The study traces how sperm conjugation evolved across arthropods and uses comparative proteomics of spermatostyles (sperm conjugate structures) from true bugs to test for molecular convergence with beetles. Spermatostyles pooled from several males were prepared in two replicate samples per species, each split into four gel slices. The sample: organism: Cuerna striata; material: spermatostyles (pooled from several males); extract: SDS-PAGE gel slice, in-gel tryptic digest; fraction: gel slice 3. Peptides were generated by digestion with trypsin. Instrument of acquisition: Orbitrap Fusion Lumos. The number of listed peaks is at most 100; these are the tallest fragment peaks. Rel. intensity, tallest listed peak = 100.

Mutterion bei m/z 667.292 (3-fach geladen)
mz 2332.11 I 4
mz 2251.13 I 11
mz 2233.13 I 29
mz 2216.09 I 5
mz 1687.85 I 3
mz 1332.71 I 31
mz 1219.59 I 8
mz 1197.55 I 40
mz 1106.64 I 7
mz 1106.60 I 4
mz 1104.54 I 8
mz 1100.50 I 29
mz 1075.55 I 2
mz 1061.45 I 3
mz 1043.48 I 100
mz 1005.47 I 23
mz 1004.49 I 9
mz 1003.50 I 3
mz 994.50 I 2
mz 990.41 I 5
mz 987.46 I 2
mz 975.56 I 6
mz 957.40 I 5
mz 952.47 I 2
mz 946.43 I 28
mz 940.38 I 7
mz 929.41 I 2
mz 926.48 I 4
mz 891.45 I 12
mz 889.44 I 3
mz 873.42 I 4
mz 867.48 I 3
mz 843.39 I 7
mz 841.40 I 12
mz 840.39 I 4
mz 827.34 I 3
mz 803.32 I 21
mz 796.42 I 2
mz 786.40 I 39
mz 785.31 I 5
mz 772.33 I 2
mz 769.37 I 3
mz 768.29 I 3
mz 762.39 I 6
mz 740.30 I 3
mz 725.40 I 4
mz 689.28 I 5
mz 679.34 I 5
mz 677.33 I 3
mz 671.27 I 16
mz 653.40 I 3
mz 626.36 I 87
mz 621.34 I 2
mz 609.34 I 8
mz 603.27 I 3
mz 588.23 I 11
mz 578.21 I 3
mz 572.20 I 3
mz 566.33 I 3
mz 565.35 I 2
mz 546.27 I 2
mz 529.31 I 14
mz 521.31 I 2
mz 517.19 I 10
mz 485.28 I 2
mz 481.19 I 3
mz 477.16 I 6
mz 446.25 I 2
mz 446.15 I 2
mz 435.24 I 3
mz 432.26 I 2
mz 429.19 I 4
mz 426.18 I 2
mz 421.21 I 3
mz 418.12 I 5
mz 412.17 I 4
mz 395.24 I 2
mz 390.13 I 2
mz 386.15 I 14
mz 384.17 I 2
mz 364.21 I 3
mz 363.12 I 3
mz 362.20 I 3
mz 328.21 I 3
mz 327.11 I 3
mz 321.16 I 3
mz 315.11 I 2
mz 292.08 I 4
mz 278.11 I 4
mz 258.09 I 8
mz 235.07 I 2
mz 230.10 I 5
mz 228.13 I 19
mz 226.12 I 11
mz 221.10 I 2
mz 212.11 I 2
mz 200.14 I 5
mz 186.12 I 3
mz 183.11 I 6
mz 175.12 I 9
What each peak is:
1043.48  y9
626.36  y6
1197.55  y11
786.40  y7
1100.50  y10
946.43  y8
803.32  b7
671.27  b6-H2O
529.31  y5
386.15  b3
226.12  b2
588.23  b5
517.19  b4
175.12  y1
609.34  y6-NH3
258.09  PC[Carbamidomethyl] internal
230.10  PC[Carbamidomethyl]-CO internal
418.12  PC[Carbamidomethyl]C[Carbamidomethyl] internal
957.40  b9
689.28  b6
785.31  b7-H2O
412.17  PGPC[Carbamidomethyl] internal
292.08  C[Carbamidomethyl]M internal
363.12  C[Carbamidomethyl]MA internal
572.20  PGPC[Carbamidomethyl]C[Carbamidomethyl] internal
769.37  y7-NH3
432.26  y4
315.11  GPC[Carbamidomethyl] internal
929.41  y8-NH3
Matches: {"PQC[Carbamidomethyl]MATNPGPC[Carbamidomethyl]C[Carbamidomethyl]PPSVAR": "99%"}
Formula: C80H130N26O26S4
Calculated monoisotopic mass: 1998.8532 Da
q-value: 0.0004
Measured neutral mass: 1998.854 Da
Residues the ladder does not order: P1-Q2, S15-A17